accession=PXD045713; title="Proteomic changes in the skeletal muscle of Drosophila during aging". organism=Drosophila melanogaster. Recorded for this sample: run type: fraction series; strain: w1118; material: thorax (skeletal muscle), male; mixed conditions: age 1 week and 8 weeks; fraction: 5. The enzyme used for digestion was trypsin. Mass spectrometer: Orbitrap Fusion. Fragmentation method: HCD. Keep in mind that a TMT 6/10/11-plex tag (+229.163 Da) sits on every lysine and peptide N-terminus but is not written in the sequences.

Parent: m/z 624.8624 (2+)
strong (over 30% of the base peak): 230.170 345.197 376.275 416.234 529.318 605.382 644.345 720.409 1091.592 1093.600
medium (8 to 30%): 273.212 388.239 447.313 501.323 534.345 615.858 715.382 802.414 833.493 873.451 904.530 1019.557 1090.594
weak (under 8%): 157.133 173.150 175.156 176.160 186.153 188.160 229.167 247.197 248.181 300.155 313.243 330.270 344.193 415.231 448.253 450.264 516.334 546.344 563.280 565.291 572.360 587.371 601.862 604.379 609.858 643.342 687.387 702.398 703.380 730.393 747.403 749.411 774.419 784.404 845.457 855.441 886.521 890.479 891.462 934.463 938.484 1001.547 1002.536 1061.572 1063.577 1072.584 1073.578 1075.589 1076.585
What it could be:
1. DAIDASAK, high, 99%
Modified residues: only the fixed ones
Formula: C48[13C]8H95N11[15N]2O18
Calculated monoisotopic mass: 1247.7127 Da
Error: -2.0 ppm
Bond coverage: 7 of 7
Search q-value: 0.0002
Precursor neutral mass: 1247.710 Da
Residues whose order the peaks leave open: none
Interpreted peaks:
y1: 376.275
y2: 447.313
y3: 534.345
y4: 605.382
y5: 720.409
y6: 833.493
y7: 904.530
b1: 345.197
b2: 416.234
b3: 529.318
b4: 644.345
b5: 715.382
b6: 802.414
b7: 873.451
y3-H2O: 516.334
y4-H2O: 587.371
y5-H2O: 702.398
y5-NH3: 703.380
y7-H2O: 886.521
b6-H2O: 784.404
b7-H2O: 855.441
a2: 388.239
a3: 501.323
a5: 687.387
a6: 774.419
a7: 845.457
prec-H2O^2: 615.858
internal AID: 300.155
intact tag: 230.170